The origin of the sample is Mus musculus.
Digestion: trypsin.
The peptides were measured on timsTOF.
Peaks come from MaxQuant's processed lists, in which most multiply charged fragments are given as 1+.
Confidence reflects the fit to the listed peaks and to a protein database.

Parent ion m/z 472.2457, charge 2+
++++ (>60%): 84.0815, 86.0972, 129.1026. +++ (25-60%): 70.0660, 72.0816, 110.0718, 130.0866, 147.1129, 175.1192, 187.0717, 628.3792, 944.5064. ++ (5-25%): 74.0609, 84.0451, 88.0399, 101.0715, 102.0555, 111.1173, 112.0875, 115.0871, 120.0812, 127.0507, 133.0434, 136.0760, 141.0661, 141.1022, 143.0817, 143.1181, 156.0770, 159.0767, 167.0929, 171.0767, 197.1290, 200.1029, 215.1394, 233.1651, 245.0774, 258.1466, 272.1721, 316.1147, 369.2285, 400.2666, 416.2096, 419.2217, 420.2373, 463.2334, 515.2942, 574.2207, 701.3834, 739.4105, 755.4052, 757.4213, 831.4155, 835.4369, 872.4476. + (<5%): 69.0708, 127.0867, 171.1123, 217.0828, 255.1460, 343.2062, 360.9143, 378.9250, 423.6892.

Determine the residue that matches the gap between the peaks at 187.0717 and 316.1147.
Observed 129.0430, residue mass 129.0426, matched to glutamate (E).

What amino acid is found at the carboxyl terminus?
R, arginine.

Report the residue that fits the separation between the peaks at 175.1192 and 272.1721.
A residue mass of 97.0528, that of proline (P), matches the observed gap of 97.0529.

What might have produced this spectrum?
ADELDKPR
Confidence: 99%

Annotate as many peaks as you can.
175.1192 = y1, 272.1721 = y2, 400.2666 = y3, 515.2942 = y4, 628.3792 = y5, 757.4213 = y6, 872.4476 = y7, 187.0717 = b2, 316.1147 = b3, 255.1460 = y2-NH3, 739.4105 = y6-H2O, 159.0767 = a2, 70.0660 = immonium P, 84.0451 = immonium E-H2O, 84.0815 = immonium K-NH3, 86.0972 = immonium L/I, 88.0399 = immonium D, 102.0555 = immonium E, 112.0875 = immonium R-NH3